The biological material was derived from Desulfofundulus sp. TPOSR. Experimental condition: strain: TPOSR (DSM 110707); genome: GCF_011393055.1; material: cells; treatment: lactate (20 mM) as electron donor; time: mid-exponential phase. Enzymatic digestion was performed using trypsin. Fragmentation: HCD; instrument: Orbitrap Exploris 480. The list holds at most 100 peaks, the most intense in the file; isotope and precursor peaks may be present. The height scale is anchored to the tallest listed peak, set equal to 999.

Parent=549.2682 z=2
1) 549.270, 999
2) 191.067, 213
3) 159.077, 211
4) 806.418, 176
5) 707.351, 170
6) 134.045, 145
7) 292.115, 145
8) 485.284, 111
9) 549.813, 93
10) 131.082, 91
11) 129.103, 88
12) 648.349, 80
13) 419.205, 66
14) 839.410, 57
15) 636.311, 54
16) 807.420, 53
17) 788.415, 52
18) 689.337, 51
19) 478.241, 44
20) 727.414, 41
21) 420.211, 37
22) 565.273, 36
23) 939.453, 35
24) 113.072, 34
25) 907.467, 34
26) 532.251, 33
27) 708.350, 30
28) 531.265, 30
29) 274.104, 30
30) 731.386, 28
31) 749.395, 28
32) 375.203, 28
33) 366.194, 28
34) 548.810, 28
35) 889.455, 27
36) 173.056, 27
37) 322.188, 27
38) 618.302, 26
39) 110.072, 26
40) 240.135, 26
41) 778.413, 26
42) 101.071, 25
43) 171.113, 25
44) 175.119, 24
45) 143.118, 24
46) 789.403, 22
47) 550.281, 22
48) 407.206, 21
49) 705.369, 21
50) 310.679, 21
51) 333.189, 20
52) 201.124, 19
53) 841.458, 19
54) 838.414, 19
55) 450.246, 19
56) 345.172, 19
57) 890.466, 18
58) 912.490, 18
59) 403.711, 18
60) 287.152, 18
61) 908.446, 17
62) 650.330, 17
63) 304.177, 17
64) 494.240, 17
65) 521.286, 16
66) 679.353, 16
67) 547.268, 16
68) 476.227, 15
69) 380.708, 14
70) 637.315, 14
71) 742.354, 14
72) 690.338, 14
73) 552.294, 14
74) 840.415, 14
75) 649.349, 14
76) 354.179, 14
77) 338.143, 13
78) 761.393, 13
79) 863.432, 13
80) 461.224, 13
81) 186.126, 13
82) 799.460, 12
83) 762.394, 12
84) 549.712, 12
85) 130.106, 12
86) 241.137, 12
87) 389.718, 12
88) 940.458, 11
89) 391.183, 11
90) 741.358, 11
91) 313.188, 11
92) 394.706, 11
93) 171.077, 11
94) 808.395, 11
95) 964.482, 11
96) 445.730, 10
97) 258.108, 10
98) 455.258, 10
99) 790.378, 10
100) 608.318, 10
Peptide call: GTPTHAAAVTGD
Chance of being right: 99%
Modifications: none | Molecular formula: C45H72N14O18 | Calculated mass: 1096.5149 Da | Backbone bonds with an ion: 9 of 11 | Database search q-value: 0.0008 | From protein: K(+)-insensitive pyrophosphate-energized proton pump (hppA, A0A1M6C5N9) | Termini: one end was not made by the enzyme
Labelled peaks: y(1) = 134.045; y(2) = 191.067; y(3) = 292.115; y(4) = 391.183; y(8) = 741.358; y(10) = 939.453; b(2) = 159.077; b(5) = 494.240; b(6) = 565.273; b(7) = 636.311; b(8) = 707.351; b(8)^2+ = 354.179; b(9) = 806.418; b(9)^2+ = 403.711; b(10) = 907.467; b(11) = 964.482; y(2)-18 = 173.056; y(3)-18 = 274.104; y(10)-18^2+ = 461.224; b(5)-18 = 476.227; b(6)-18 = 547.268; b(7)-18 = 618.302; b(8)-18 = 689.337; b(8)-18^2+ = 345.172; b(9)-18 = 788.415; b(9)-18^2+ = 394.706; b(10)-18 = 889.455; a(2) = 131.082; a(7) = 608.318; a(8) = 679.353; p^2+ = 549.270; internal AV-28 = 143.118; internal AV = 171.113; internal VT = 201.124; internal AAAV = 313.188; internal PTHA = 407.206; internal PTHAA = 478.241; H immonium = 110.072; b(7) isotope = 637.315; b(8)-18 isotope = 690.338; b(8) isotope = 708.350; b(9) isotope = 807.420; b(10)-18 isotope = 890.466; y(10) isotope = 940.458